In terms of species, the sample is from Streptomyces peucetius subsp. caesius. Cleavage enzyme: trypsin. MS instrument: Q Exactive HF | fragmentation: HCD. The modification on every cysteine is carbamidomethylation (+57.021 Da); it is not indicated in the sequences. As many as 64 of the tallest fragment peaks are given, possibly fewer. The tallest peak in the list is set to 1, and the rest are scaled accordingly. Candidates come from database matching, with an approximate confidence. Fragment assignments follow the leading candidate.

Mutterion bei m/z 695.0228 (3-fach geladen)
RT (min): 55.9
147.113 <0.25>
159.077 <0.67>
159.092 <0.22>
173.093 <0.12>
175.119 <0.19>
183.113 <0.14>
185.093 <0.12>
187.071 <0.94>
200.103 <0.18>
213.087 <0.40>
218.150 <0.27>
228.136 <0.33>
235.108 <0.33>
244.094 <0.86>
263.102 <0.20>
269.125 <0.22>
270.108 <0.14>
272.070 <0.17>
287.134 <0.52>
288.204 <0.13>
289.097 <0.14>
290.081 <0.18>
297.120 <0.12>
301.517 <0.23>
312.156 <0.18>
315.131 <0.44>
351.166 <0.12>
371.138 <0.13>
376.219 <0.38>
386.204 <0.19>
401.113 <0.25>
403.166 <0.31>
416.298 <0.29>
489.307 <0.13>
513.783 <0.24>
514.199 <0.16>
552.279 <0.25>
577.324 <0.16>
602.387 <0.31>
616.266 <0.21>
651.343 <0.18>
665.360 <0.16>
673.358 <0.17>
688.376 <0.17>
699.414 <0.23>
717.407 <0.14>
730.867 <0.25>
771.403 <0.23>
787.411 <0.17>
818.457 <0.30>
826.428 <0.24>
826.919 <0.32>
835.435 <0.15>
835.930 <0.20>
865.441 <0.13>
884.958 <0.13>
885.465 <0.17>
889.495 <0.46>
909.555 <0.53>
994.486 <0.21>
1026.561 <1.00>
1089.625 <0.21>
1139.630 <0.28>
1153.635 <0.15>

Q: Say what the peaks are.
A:
ion	m/z
y1+ +K	147.113
y2+ +A	218.150
y4+ +GT	376.219
y5+ +L	489.307
y6+ +L	602.387
y7+ +D	717.407
y8+ +T	818.457
y9+ +A	889.495
y10+ +H	1026.561
y10++	513.783
y11+ +I	1139.630
y14++ +CEL	771.403
y15++ +Q	835.435
y16++ +V	884.958
b2+ +GE	187.071
b3+ +G	244.094
b4+ +A	315.131
y7-H2O+	699.414
y15-H2O++	826.428
y15-NH3++	826.919
b4-H2O+	297.120
a2+	159.077
a4+	287.134
int. AT	173.093
int. VQ	228.136
int. CE-H2O	272.070
int. QC	289.097
int. CE	290.081
int. CEL	403.166
y15++ isotope	835.930
y16++ isotope	885.465

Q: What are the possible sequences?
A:
  GEGAVQCELIHATDLLGTAK, 99%

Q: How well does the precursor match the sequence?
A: From the calculated m/z, 695.0211, an error of +2.4 ppm follows.

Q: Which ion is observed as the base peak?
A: Ion y10+ is the peak at m/z 1026.561: the last 10 residues (HATDLLGTAK), charge 1+.

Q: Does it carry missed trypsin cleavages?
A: There are none.